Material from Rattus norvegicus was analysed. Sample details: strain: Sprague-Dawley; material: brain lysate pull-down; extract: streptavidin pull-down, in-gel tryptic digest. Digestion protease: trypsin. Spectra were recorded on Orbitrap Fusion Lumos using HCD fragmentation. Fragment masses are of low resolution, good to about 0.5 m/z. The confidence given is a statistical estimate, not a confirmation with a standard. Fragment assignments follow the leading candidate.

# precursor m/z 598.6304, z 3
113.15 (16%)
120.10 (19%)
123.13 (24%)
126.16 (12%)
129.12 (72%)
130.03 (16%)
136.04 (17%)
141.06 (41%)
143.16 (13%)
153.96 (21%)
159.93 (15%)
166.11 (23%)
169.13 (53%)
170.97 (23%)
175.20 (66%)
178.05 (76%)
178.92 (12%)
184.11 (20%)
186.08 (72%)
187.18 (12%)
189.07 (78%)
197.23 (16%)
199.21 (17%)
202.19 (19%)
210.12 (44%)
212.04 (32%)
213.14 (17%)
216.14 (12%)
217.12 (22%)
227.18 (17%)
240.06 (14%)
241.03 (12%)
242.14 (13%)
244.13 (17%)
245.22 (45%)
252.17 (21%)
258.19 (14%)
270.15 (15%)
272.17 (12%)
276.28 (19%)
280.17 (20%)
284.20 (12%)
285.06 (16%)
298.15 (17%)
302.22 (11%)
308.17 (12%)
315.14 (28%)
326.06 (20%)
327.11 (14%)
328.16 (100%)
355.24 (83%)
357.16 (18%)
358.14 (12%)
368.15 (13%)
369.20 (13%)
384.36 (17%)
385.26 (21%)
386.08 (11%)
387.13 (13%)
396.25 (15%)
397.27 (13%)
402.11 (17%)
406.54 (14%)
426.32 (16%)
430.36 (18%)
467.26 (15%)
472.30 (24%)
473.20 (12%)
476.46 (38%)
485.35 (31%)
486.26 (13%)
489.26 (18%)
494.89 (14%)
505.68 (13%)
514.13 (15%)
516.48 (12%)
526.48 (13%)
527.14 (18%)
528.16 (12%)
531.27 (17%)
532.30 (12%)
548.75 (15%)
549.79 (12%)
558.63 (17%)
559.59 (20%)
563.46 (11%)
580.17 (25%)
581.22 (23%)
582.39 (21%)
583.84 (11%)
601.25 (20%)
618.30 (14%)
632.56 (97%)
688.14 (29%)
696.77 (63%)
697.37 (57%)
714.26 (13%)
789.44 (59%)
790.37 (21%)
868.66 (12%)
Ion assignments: imm. F 120.10 | y1 175.20 | a2 189.07 | b2 217.12 | y4++ 245.22 | b3 or y3 402.11 | y7++ 430.36 | y4 489.26 | y8++ 494.89 | b4 531.27 | y5 618.30 | y10++ 632.56 | b11++ or y11++ 696.77 | y12++ 789.44
Match: SEK[Carbamidomethyl]EFQEQLESARR
ID confidence: 0.60
Runners-up: SEKE[Carbamidomethyl]FQEQLESARR 0.15